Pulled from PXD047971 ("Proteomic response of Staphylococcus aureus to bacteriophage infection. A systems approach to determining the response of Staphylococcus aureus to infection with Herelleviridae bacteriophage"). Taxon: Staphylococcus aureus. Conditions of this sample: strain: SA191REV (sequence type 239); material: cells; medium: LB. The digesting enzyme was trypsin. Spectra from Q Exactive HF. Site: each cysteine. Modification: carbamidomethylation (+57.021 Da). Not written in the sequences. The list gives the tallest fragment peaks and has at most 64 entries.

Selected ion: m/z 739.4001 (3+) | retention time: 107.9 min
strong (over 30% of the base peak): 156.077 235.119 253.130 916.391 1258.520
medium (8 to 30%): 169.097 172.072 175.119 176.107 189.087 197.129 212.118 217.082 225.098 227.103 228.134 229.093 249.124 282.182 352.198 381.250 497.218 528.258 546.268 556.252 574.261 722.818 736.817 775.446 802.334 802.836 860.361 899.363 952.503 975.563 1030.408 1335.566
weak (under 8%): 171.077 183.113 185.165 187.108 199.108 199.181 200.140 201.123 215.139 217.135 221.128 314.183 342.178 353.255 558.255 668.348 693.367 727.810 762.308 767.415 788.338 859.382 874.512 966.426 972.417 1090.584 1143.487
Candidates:
1. PEVQIAVLTAEINAVNEHLR (prob. 45%)
Assigned peaks:
  175.119 y1
  668.348 y5
  767.415 y6
  952.503 y8
  227.103 b2
  199.108 a2